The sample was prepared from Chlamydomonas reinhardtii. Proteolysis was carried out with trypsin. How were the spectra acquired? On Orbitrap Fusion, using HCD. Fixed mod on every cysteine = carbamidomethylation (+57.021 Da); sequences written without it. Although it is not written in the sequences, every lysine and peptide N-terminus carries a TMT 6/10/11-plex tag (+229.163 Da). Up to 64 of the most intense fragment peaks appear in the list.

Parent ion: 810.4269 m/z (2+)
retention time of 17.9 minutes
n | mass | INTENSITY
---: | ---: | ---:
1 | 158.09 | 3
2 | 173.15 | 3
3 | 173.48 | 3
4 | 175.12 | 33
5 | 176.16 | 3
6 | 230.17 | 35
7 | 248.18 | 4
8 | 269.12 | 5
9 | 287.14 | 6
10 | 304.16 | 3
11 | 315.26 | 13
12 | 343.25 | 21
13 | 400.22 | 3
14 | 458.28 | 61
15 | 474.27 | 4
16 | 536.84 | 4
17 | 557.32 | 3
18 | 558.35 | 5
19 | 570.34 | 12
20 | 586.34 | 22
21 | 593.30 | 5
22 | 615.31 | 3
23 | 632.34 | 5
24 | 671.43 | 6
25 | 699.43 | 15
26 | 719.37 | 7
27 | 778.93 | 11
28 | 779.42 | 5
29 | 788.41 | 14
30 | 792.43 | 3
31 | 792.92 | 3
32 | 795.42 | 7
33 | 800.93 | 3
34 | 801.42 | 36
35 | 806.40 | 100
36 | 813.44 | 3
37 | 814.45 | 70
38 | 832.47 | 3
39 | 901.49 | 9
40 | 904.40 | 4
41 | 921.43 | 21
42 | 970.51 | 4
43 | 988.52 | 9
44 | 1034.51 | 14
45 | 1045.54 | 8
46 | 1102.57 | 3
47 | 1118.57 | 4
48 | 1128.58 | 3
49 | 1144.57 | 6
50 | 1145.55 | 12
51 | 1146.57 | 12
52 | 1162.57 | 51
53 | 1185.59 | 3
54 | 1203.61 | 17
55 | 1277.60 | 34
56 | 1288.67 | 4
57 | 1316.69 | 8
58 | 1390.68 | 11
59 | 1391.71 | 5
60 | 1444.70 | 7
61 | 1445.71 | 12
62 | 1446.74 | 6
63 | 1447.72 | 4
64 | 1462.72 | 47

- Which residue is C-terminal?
  The residue is arginine (R).

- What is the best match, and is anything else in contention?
  LDQIDSSGTGLER
Match probability: 99%
Also possible: none

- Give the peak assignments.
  {"y1-NH3": 158.09, "y1": 175.12, "whole tag": 230.17, "y2-NH3": 287.14, "y2": 304.16, "a1": 315.26, "b1": 343.25, "y3-NH3": 400.22, "b2": 458.28, "y4": 474.27, "a3": 558.35, "b3": 586.34, "y6-NH3": 615.31, "y6": 632.34, "a4": 671.43, "b4": 699.43, "y7": 719.37, "precursor-H2O++": 801.42, "y8": 806.40, "b5": 814.45, "b6": 901.49, "y9-NH3": 904.40, "y9": 921.43, "b7-H2O": 970.51, "b7": 988.52, "y10": 1034.51, "b8": 1045.54, "b9-H2O": 1128.58, "y11-H2O": 1144.57, "y11-NH3": 1145.55, "y11": 1162.57, "b10-H2O": 1185.59, "b10": 1203.61, "y12": 1277.60, "b11": 1316.69}

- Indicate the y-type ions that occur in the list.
  y1, y2, y4, y6, y7, y8, y9, y10, y11 and y12.